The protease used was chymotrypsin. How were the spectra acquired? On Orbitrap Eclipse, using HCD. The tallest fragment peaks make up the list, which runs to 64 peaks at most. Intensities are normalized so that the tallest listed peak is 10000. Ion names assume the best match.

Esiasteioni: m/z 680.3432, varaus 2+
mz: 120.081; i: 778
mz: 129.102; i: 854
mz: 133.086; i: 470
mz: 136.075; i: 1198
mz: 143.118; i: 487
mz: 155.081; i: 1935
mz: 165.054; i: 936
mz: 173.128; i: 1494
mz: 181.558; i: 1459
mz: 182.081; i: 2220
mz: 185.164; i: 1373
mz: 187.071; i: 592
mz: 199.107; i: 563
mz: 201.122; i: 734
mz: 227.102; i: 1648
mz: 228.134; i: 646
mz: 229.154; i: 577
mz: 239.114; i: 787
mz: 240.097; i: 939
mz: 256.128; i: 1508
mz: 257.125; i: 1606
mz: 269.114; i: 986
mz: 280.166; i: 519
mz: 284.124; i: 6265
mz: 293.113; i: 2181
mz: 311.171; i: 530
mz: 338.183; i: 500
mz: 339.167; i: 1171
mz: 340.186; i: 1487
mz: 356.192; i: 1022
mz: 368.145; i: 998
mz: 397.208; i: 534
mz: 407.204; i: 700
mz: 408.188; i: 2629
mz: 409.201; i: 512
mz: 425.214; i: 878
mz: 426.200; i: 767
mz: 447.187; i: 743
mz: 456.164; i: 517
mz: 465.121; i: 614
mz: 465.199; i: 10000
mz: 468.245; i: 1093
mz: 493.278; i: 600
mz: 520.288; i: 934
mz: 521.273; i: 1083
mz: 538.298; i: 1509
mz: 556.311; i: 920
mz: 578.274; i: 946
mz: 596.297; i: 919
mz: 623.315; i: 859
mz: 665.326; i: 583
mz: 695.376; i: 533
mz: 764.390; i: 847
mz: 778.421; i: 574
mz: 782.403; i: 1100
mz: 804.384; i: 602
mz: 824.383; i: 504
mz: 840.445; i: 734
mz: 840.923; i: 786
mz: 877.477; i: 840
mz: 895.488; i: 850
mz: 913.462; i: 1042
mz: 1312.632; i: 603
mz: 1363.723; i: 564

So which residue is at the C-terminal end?
It is tyrosine (Y).

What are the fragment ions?
465.20: y4, 284.12: internal PGE, 182.08: y1, 293.11: y2-H2O, 155.08: internal PG, 227.10: internal PE, 257.13: b2, 538.30: b5-H2O, 173.13: internal SL-CO, 340.19: internal LPE, 136.08: immonium Y, 339.17: b3-NH3, 782.40: b7, 356.19: b3, 368.15: y3, 240.10: b2-NH3, 556.31: b5, 425.21: b4-H2O, 895.49: b8, 764.39: b7-H2O, 877.48: b8-H2O, 239.11: b2-H2O, 426.20: b4-NH3, 447.19: y4-H2O, 201.12: internal SL, 228.13: internal QV, 804.38: y7, 187.07: internal GE, 199.11: internal PE-CO, 397.21: internal ELPG, 338.18: b3-H2O

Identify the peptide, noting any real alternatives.
QQVSLPELPGEY
Match confidence: 99%
Alternatives: -

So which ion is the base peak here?
Ion: y4. m/z: 465.199. Corresponds to the last 4 residues (PGEY), charge 1+.

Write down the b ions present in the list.
b2, b3, b5, b7 and b8.